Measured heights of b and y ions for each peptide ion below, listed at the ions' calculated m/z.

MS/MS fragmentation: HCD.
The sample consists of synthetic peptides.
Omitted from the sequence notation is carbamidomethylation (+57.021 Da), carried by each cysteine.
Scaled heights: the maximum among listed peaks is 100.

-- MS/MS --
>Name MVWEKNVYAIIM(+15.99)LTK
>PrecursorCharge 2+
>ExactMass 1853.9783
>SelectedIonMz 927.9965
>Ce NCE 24
812.942; 100.0 "y13++"
1181.660; 70.6 "y10+"
968.549; 64.7 "y8+"
546.238; 50.0 "b4+"
887.444; 50.0 "b7+"
1067.617; 29.4 "y9+"
1309.755; 26.5 "y11+"
508.280; 23.5 "y4+"
621.364; 23.5 "y5+"
674.333; 23.5 "b5+"
417.195; 20.6 "b3+"
805.485; 20.6 "y7+"
1234.629; 20.6 "b10+"
248.160; 17.7 "y2+"
655.381; 17.7 "y11++"
747.878; 17.7 "b12++"
788.376; 17.7 "b6+"
361.245; 14.7 "y3+"
1347.713; 14.7 "b11+"
444.226; 8.8 "b7++"
719.902; 8.8 "y12++"
734.448; 8.8 "y6+"
804.420; 8.8 "b13++"
854.944; 8.8 "b14++"
862.476; 8.8 "y14++"
1050.508; 8.8 "b8+"
147.113; 5.9 "y1+"
231.116; 5.9 "b2+"
1121.545; 5.9 "b9+"
1438.797; 5.9 "y12+"

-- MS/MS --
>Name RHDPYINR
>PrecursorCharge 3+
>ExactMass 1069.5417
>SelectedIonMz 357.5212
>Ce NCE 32
409.194; 100.0 "b3+"
402.246; 89.0 "y3+"
565.309; 66.0 "y4+"
205.101; 47.0 "b3++"
662.362; 45.0 "y5+"
294.167; 37.0 "b2+"
289.162; 35.0 "y2+"
147.587; 33.0 "b2++"
175.119; 33.0 "y1+"
506.247; 19.0 "b4+"
253.627; 9.0 "b4++"
669.310; 9.0 "b5+"
331.685; 8.0 "y5++"
201.627; 1.0 "y3++"

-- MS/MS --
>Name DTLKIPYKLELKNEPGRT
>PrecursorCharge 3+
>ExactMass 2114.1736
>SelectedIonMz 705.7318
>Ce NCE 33
772.925; 100.0 "y13++"
430.241; 47.0 "y4+"
673.326; 46.0 "y6+"
571.345; 37.0 "b5+"
829.467; 32.0 "y14++"
801.421; 23.0 "y7+"
217.082; 22.0 "b2+"
458.261; 16.0 "b4+"
914.505; 16.0 "y8+"
642.867; 13.0 "y11++"
1043.548; 13.0 "y9+"
559.283; 11.0 "y5+"
893.515; 11.0 "y15++"
1156.632; 9.0 "y10+"
401.214; 8.0 "y7++"
330.166; 7.0 "b3+"
578.820; 7.0 "y10++"
724.399; 7.0 "y12++"
457.756; 6.0 "y8++"
120.066; 3.0 "y1+"
522.278; 3.0 "y9++"
536.824; 3.0 "b9++"
601.345; 3.0 "b10++"
778.956; 3.0 "b13++"
831.461; 3.0 "b7+"
843.477; 3.0 "b14++"
333.188; 2.0 "y3+"
721.935; 2.0 "b12++"
950.057; 2.0 "y16++"
668.398; 1.0 "b6+"
959.556; 1.0 "b8+"
1201.683; 1.0 "b10+"
1284.727; 1.0 "y11+"

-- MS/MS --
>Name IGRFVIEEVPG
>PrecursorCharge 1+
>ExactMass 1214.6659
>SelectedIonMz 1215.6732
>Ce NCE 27
944.520; 100.0 "b8+"
1043.588; 72.0 "b9+"
815.477; 57.0 "b7+"
327.214; 12.0 "b3+"
686.435; 9.0 "b6+"
573.351; 8.0 "b5+"
1045.568; 8.0 "y9+"

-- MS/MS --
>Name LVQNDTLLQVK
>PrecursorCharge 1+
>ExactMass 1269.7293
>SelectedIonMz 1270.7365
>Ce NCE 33
487.324; 100.0 "y4+"
784.420; 81.0 "b7+"
671.336; 76.0 "b6+"
701.456; 62.0 "y6+"
897.504; 54.0 "b8+"
600.408; 52.0 "y5+"
341.218; 40.0 "b3+"
374.240; 37.0 "y3+"
930.525; 31.0 "y8+"
570.288; 30.0 "b5+"
1025.563; 30.0 "b9+"
1058.584; 26.0 "y9+"
816.483; 20.0 "y7+"
1124.631; 18.0 "b10+"
246.181; 17.0 "y2+"
455.261; 13.0 "b4+"
213.160; 10.0 "b2+"
1157.652; 6.0 "y10+"
147.113; 3.0 "y1+"

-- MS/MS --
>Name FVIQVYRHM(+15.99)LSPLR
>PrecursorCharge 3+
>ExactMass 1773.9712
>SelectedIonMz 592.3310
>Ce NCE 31
764.924; 100.0 "y12++"
708.382; 67.0 "y11++"
644.353; 55.0 "y10++"
247.144; 48.0 "b2+"
594.819; 29.0 "y9++"
814.459; 10.0 "y13++"
175.119; 8.0 "y1+"
585.372; 6.0 "y5+"
595.811; 6.0 "b9++"
360.228; 5.0 "b3+"
513.287; 5.0 "y8++"
472.288; 4.0 "y4+"
385.256; 2.0 "y3+"
435.237; 2.0 "y7++"
869.466; 2.0 "y7+"
587.355; 1.0 "b5+"